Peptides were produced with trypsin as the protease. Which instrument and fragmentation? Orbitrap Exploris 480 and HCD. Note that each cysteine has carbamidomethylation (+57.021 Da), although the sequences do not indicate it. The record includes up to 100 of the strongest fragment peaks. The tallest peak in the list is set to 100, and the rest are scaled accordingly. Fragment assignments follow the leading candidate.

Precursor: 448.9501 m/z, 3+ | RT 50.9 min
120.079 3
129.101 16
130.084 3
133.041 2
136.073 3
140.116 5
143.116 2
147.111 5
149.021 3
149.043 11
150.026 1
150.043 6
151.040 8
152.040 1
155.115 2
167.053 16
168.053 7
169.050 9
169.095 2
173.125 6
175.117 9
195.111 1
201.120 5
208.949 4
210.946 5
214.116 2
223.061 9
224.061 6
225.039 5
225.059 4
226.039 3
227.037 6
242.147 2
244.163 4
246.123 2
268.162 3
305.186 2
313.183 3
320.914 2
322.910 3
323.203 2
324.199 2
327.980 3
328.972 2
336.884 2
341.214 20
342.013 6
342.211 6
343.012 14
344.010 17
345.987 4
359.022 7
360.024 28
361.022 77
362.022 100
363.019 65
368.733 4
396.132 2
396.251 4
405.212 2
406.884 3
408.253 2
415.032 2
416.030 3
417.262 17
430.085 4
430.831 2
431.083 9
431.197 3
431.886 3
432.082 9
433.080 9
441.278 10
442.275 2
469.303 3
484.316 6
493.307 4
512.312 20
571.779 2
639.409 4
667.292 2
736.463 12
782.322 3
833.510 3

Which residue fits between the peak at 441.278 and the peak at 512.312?
The distance between the peaks is 71.034, which fits the residue mass of alanine (A), 71.037.

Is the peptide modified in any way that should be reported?
No, there is none to report.

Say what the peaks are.
341.214: y3+, 512.312: b6+, 417.262: y8++, 129.101: y1-H2O+, 736.463: y7+, 441.278: b5+, 342.211: b4+, 484.316: a6+, 147.111: y1+, 368.733: y7++, 639.409: y6+, 244.163: y2+, 469.303: y4+, 130.084: y1-NH3+, 833.510: y8+, 323.203: y3-H2O+, 305.186: b7++, 324.199: b4-H2O+

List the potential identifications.
1) KAAAVAPPAVKPPK, confident, 99%

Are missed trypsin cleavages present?
The enzyme failed to cut after K1, giving a count of 1.

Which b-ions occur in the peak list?
b4, b5, b6 and b7.

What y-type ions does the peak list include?
y1, y2, y3, y4, y6, y7 and y8.

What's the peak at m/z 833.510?
Ion y8+ is the peak at m/z 833.510: the last 8 residues (PPAVKPPK), charge 1+.